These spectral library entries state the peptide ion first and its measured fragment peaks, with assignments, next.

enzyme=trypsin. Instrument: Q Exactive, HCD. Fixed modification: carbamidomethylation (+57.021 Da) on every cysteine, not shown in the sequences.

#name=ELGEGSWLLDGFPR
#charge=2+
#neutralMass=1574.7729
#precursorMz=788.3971
m/z	Relative %	Ion
110.0718	16
120.0812	94	imm(F)
129.1026	40
130.0655	13
130.0867	15
136.0760	53
147.1130	26
159.0919	46	imm(W)
171.1131	10
175.1193	43	y1
178.0536	23
183.1497	17
187.0718	38
197.1288	31
199.1081	27
201.1237	90
207.1132	9
210.0257	61
211.1445	13
213.0872	10
215.1394	69	a2
218.1502	15
225.1237	28	b2-H2O
227.1030	64
229.1186	41
235.1081	53
242.1503	10
243.1344	14	b2
244.0934	26	int. GEG
251.0683	21
255.1456	24	y2-NH3
256.1445	13
263.1031	45
272.1721	26	y2
296.1845	11
300.1562	10	b3
326.1717	21
410.1739	10
427.1887	29
451.2669	21
458.1525	13
459.1605	13
476.2625	100	y4
514.1941	15
558.3372	10
564.3522	9
591.2896	34	y5
704.3738	47	y6
744.4194	18
817.4588	46	y7
907.4808	24
908.4825	44
1003.5385	30	y8
1006.5505	23
1007.5523	37
1024.4893	11
1090.5708	19	y9
1118.5465	15
1136.5952	22
1147.5914	35	y10
1232.6433	21
1233.6484	75
1305.6284	18
1333.6593	31	y12
Confidence: 99%

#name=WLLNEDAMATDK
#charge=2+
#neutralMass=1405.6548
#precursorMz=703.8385
m/z	Relative %	Ion
97.4858	12
102.0555	12	imm(E)
104.0711	29
120.0812	30
123.0807	12
125.0713	12
129.1026	81	y1-H2O
130.0654	33
130.0865	10	y1-NH3
132.0811	15
136.0759	20
138.0552	10
147.1128	18	y1
155.0816	8
159.0919	100	imm(W)
169.0863	23
170.0602	31
175.1194	21
187.0869	13
197.1289	13
199.1811	8
200.1436	17
201.1237	11
210.0258	28
215.1390	10
226.1193	11
227.1546	14
229.1550	13
237.1488	14
243.1341	26
244.1291	9	y2-H2O
255.1487	48
255.1599	12
267.1596	32
272.1759	80	a2
283.1440	12
285.0875	13
286.1769	10
300.1712	23	b2
302.1142	10
310.2128	19
312.1557	15
318.1770	19
330.1667	12
334.1071	9
363.1874	10	y3
383.2306	17
384.2323	24
430.1563	11	int. NEDA
434.2257	20	y4
512.2480	10
530.2574	56
565.2652	12	y5
586.3663	10
605.2256	8
636.3047	20	y6
677.3246	25
751.3283	13	y7
776.3959	14
917.4654	16
994.4214	17	y9
1064.5334	13
1107.5002	27	y10
1179.5636	25
Confidence: 99%